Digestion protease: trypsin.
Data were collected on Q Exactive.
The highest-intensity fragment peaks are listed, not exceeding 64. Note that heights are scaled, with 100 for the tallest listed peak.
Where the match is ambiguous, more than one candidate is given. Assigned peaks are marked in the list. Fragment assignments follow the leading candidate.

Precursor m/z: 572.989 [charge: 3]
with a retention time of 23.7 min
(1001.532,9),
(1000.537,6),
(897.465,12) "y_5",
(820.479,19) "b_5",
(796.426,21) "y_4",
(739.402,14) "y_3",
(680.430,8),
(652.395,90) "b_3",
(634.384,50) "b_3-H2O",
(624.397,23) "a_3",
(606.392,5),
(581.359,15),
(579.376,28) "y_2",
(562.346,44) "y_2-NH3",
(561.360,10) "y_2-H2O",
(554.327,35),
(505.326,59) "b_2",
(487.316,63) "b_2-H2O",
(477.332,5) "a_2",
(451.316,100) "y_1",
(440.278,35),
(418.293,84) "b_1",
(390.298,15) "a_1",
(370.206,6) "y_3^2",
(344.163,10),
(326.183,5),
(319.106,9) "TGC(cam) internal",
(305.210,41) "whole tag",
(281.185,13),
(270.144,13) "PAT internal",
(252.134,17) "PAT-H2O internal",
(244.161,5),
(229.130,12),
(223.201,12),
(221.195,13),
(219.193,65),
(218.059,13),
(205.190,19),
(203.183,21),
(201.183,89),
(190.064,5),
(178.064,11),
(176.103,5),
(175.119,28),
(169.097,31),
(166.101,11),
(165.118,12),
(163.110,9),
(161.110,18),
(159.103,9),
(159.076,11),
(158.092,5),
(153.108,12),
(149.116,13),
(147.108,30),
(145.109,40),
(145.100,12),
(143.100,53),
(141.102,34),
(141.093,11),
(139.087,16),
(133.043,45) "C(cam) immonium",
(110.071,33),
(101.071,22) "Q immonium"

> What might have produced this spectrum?
(itraq8)-ISFPATGC(cam)QK(itraq8)
ID confidence: 99%
Alternatives: none in contention

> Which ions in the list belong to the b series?
b1, b2, b3 and b5.

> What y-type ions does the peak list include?
y1, y2, y3, y4 and y5.

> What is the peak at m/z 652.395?
m/z 652.395 is assigned as b_3, that is, the first 3 residues (ISF), charge 1+.